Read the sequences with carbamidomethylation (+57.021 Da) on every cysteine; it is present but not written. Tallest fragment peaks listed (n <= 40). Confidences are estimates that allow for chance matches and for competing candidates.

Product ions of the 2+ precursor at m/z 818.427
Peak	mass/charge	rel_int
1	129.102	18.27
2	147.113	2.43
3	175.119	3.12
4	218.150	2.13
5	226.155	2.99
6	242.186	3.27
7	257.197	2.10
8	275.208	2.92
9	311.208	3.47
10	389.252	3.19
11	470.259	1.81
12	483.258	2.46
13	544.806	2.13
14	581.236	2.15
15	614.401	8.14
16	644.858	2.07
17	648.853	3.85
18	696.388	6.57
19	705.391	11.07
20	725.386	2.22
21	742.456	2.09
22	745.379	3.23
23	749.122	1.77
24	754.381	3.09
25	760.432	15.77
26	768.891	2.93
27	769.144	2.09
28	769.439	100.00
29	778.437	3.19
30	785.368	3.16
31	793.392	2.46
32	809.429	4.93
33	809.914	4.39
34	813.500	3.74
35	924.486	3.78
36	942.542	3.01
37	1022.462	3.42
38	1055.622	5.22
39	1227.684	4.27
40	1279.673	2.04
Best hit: KLS(ph)GDLEAGAPKNKK
Confidence: confident, 99%
Chemical formula: C67H119N20O25P; Matched intensity: 83%; Cleavages seen: 11 of 14; Measured neutral mass: 1634.839 Da; Residues the ladder does not order: G4-D5, G9-A10, P11-K12
What each peak is: y(1)-H2O (129.102), y(1) (147.113), internal PK (226.155), b(2) (242.186), y(2)-H2O (257.197), y(2) (275.208), b(3)-H3PO4 (311.208), y(3) (389.252), b(5)-H3PO4 (483.258), b(5) (581.236), y(5) (614.401), y(13)-H3PO4++ (648.853), b(14)-H3PO4++ (696.388), y(14)-H3PO4++ (705.391), b(7)-H3PO4 (725.386), y(7) (742.456), b(14)++ (745.379), y(14)++ (754.381), p-H3PO4++ (769.439), p-H2O++ (809.429), p-NH3++ (809.914), y(8) (813.500), b(10)-H3PO4 (924.486), y(9) (942.542), b(10) (1022.462), y(10) (1055.622), y(12) (1227.684)

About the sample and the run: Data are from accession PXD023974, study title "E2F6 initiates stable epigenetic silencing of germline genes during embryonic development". The sample originates from Mus musculus. Sample conditions: strain: E14TG2a embryonic stem cells; material: nuclear extract; genotype: 3xHA-E2F6 expressing; treatment: anti-HA immunoprecipitation. Instrument for these spectra: Q Exactive Plus.